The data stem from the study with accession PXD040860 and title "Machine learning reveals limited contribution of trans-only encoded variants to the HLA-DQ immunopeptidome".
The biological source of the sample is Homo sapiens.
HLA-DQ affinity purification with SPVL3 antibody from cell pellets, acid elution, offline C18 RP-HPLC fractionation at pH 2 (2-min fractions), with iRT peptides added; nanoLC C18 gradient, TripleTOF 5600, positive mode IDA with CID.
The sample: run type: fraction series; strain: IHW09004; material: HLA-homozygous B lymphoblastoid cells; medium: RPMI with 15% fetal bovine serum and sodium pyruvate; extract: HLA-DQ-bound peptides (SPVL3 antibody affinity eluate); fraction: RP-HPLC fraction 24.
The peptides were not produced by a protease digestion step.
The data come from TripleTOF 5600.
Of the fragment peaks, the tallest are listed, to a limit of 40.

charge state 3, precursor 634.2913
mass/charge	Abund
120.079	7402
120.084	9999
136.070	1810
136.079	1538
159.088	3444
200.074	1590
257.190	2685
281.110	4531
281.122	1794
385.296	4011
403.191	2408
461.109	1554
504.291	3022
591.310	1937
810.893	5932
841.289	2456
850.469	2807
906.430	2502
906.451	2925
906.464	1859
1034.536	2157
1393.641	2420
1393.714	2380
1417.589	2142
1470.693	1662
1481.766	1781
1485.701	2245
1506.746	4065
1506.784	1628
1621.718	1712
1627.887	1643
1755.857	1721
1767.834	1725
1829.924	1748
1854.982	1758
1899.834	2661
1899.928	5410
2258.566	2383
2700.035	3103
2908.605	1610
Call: KIDFSEWKDDELNFD
Match confidence: confident
Modifications: none
Molecular formula: C86H121N19O30
Calculated monoisotopic mass: 1899.8527 Da
Error: -0.3 ppm
Intensity explained: 32%
Backbone bonds with an ion: 8 of 14
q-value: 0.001
Taxon: Homo sapiens
Observed mass: 1899.852 Da
Order not shown by the fragments: K1-F4, E6-W7, D9-E11
Peak labels: imm. F (120.079) | y2 (281.110) | b4 (504.291) | b5 (591.310) | b13^2 (810.893) | b7 (906.430) | b8 (1034.536) | b11 (1393.641) | b12 (1506.746) | b14 (1767.834)